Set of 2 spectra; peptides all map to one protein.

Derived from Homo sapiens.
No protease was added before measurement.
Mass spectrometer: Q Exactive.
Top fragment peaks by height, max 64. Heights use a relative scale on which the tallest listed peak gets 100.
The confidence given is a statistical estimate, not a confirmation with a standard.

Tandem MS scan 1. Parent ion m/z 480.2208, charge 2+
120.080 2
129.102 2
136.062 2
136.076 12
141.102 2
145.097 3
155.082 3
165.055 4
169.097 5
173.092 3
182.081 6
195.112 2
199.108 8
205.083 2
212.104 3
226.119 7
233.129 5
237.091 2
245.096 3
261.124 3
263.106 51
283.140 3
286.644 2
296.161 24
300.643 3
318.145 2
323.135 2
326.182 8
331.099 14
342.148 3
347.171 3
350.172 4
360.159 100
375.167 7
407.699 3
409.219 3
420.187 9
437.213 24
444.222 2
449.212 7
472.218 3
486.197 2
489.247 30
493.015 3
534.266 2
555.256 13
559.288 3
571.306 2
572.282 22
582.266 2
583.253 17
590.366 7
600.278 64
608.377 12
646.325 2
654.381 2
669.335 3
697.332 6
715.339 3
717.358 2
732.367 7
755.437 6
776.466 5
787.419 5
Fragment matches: y2 263.106, y3 360.159, b2 261.124, b3 318.145, b4 375.167, b5 472.218, b6 600.278, b7 697.332, y2-CH4SO 199.108, y2-H2O 245.096, y3-CH4SO 296.161, y3-H2O 342.148, y8-CH4SO 732.367, b6-H2O 582.266, b6-NH3 583.253, a2 233.129, a4 347.171, a5 444.222, a6 572.282, a7 669.335, int PG 155.082, int PP 195.112, int PGG 212.104, int PQ 226.119, int GPQ 283.140, int PGGPQ 437.213, int PGGPQP 534.266, immonium Y 136.076
Suggested sequence: YPGGPQPPM[+15.9949] (prob. 99%)

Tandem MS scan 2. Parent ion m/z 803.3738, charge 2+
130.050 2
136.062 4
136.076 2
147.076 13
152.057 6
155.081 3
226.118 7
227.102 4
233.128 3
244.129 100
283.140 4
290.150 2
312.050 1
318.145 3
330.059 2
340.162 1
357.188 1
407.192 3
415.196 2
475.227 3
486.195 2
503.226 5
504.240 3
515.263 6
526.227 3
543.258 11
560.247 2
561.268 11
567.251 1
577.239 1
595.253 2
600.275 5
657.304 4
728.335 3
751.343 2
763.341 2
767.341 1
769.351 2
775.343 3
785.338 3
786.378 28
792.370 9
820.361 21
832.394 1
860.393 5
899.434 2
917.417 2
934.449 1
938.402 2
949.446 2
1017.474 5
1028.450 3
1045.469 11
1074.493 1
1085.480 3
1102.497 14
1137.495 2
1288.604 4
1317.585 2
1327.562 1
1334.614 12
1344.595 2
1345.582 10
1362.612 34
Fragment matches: y1 147.076, y2 244.129, y3 407.192, y4 504.240, y5 561.268, y7 786.378, y8 949.446, y12 1288.604, b2 155.081, b3 318.145, b4 415.196, b5 543.258, b6 600.275, b7 657.304, b8 820.361, b9 917.417, b10 1045.469, b11 1102.497, b13 1362.612, y1-NH3 130.050, y2-H2O 226.118, y2-NH3 227.102, y7-NH3 769.351, b5-NH3 526.227, b10-NH3 1028.450, b11-NH3 1085.480, b13-H2O 1344.595, b13-NH3 1345.582, a3 290.150, a5 515.263, a8 792.370, a10 1017.474, a13 1334.614, int PQG 283.140, int PQGG 340.162, int PQGGY 503.226, immonium Y 136.076
Suggested sequence: GPYPQGGYPQGPYPQ (prob. 99%)

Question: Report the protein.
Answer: Protein lifeguard 1 (GRINA, Q7Z429).

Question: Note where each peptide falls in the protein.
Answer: YPGGPQPPM (21-29), GPYPQGGYPQGPYPQ (72-86).

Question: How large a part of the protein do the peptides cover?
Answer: 24 of the 371 residues, or 6%.